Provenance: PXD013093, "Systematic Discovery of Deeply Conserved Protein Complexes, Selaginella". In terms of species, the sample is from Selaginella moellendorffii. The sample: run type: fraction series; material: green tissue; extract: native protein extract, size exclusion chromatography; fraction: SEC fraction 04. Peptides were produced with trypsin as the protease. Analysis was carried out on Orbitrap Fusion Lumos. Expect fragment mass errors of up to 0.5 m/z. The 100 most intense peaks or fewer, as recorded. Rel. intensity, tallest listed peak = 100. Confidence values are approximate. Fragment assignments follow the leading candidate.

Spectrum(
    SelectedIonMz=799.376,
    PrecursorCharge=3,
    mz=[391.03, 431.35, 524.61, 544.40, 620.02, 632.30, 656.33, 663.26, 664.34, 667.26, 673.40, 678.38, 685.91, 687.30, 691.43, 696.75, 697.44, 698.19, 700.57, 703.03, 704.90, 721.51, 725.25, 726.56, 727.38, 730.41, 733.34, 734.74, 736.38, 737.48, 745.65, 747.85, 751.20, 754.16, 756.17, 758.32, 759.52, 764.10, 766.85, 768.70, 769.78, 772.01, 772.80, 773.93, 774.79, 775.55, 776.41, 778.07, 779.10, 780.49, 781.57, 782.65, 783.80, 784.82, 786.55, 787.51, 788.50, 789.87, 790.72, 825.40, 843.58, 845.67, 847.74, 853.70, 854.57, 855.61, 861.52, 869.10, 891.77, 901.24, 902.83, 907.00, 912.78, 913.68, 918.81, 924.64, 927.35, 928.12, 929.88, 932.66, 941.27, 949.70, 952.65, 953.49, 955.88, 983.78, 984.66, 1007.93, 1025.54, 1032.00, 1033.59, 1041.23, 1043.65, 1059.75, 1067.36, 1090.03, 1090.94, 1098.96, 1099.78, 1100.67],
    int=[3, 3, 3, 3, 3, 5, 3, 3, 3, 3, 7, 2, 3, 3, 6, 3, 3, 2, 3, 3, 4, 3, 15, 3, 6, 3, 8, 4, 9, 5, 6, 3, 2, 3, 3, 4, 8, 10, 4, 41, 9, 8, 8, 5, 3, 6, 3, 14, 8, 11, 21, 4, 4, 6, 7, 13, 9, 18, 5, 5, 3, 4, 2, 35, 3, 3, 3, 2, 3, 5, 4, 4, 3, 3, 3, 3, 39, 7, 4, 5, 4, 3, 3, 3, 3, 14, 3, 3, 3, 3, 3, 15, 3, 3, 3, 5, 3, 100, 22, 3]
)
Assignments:
* 780.49 = y6
* 725.25 = y13(2+)
* 768.70 = y14(2+)
* 853.70 = y16(2+)
* 927.35 = y17(2+)
* 983.78 = y18(2+)
* 1041.23 = y19(2+)
* 1098.96 = y20(2+)
Peptide call: SIDDLM(ox)GLSGENTGPLPDQHQR - 99%
Calculated mass: 2395.1074 Da
Share of listed intensity explained: 38%
Bonds covered: 8 of 21
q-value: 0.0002